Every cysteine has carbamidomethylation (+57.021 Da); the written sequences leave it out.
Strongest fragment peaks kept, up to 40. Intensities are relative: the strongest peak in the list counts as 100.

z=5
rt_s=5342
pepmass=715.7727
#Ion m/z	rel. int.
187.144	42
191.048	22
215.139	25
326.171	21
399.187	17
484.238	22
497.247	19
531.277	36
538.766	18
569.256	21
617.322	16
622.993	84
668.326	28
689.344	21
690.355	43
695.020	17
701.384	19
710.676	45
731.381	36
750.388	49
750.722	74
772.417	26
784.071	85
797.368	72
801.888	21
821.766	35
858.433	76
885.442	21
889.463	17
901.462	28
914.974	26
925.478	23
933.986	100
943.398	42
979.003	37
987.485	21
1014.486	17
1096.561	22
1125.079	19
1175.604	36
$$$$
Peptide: QEDPVVEITTITGPIDPRTGKVDVENGTVEHTK [very likely]
Chemical formula: C153H252N42O56; Bonds covered: 10 of 32; From protein: Protein 4.1 homolog isoform X1 (LOC113494423, A0A7E5VJS5); Protein positions: 2182-2214; Species: Trichoplusia ni; Measured neutral mass: 3573.827 Da; Order not shown by the fragments: Q1-V5, I8-T10, P14-D16, P17-V24, N26-K33
Peak identities: internal IT-28 (187.14); internal IT (215.14); internal PID (326.17); b5 (569.26); y17^3 (622.99); b6 (668.33); y20^3 (731.38); y21^3 (750.39); y21^3 isotope (750.72); y22^3 (784.07); b7 (797.37); y23^3 (821.77); y8 (885.44); y17-17^2 (925.48); y17^2 (933.99); y9 (1014.49); y20^2 (1096.56); y21^2 (1125.08); y22^2 (1175.60)

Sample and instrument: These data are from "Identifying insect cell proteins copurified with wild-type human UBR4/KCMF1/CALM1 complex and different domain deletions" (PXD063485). The sample is from Trichoplusia ni. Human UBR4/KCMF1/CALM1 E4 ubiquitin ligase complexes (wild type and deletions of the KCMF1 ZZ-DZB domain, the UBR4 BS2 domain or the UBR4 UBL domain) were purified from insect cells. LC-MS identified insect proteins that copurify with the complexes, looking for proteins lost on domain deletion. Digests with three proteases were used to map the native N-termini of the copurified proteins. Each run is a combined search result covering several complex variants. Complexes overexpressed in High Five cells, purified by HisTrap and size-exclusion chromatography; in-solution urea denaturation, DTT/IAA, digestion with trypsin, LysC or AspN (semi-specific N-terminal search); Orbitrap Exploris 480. Sample conditions: strain: High Five cells; material: purified recombinant human UBR4/KCMF1/CALM1 complex with copurified insect proteins; extract: HisTrap affinity and size-exclusion purification. Digestion protease: trypsin. Setup: Orbitrap Exploris 480, HCD.